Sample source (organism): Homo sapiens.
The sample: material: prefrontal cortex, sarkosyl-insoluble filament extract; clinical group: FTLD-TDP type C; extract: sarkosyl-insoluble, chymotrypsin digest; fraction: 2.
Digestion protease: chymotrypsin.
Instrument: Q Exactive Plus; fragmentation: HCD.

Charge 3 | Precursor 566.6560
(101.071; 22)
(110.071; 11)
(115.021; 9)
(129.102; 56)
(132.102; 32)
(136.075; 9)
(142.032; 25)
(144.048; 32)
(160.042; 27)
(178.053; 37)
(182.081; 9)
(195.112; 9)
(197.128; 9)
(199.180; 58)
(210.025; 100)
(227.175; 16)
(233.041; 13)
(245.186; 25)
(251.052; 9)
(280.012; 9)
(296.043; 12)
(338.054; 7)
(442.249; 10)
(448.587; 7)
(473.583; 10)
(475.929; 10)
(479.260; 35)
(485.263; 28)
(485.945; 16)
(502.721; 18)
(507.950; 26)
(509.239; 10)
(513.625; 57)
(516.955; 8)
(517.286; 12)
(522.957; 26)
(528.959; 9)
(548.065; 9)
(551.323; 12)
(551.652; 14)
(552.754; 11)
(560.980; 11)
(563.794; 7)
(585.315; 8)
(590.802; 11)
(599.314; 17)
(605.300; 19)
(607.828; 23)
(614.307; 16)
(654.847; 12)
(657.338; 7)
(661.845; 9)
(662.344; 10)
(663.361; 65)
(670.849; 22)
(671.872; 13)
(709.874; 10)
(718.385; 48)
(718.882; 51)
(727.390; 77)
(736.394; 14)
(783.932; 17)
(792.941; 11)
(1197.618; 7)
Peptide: LINRKEEENAKQIL (0.99)
Modifications: none
Elemental formula: C73H128N22O24
Precursor error: -0.6 ppm
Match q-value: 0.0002
Neutral mass: 1696.946 Da
Peak assignments:
ion	m/z
y1	132.102
y2	245.186
y12^2	736.394
y13^2	792.941
y13^3	528.959
b2	227.175
b7^2	442.249
b9^2	563.794
b10	1197.618
b10^2	599.314
b11^2	663.361
b12^2	727.390
b13^2	783.932
b10-NH3^2	590.802
b11-NH3^2	654.847
b12-H2O^2	718.385
b12-NH3^2	718.882
a2	199.180
precursor-NH3^3	560.980
Q immonium	101.071